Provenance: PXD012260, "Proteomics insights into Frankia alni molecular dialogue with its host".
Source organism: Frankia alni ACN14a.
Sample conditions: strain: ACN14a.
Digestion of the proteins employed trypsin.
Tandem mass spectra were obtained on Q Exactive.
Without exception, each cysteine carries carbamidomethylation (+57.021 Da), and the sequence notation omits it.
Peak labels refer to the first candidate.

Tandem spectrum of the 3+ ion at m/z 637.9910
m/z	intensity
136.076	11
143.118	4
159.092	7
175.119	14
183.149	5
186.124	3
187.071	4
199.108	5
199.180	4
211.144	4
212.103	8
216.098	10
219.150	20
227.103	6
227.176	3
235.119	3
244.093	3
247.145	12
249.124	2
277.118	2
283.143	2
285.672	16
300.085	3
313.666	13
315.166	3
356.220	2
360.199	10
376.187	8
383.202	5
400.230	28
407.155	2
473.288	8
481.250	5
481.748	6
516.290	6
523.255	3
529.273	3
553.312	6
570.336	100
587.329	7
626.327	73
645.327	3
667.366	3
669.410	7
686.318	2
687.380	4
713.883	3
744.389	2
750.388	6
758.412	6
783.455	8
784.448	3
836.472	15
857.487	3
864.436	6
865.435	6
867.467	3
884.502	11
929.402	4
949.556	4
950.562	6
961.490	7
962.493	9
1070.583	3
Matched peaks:
y1 +R: 175.119
y3 +AN: 360.199
y4 +L: 473.288
y5 +P: 570.336
y5^2: 285.672
y6 +V: 669.410
y7 +N: 783.455
y8 +T: 884.502
b2 +FV: 247.145
b3 +E: 376.187
b4 +F: 523.255
b5 +Y: 686.318
b8 +GEG: 929.402
y5-NH3: 553.312
y8-NH3: 867.467
a2: 219.150
internal PL-CO: 183.149
internal GE: 187.071
internal PL: 211.144
internal TN: 216.098
internal GEG: 244.093
internal EF-CO: 249.124
internal EF: 277.118
internal VTN: 315.166
internal YGEG: 407.155
immonium Y: 136.076
Proposed sequence: FVEFYGEGVTNVPLANR, very high
Mods: none | Molecular formula: C88H130N22O26 | Calculated mass: 1910.9527 Da | Mass error: -0.8 ppm | Bond coverage: 12 of 16 | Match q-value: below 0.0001 | From protein: Aconitate hydratase A (acnA, Q0RP21) | Observed mass: 1910.951 Da | Residues whose order the peaks leave open: F1-V2, G6-G8, A15-N16
Probable second peptide in the scan: KGIGFYLGLPNYANNLR [z=3] - b2 186.124, y4 516.290, y5 587.329, y6 750.388, b8 836.472, y7 864.436, b9 949.556, y8 961.490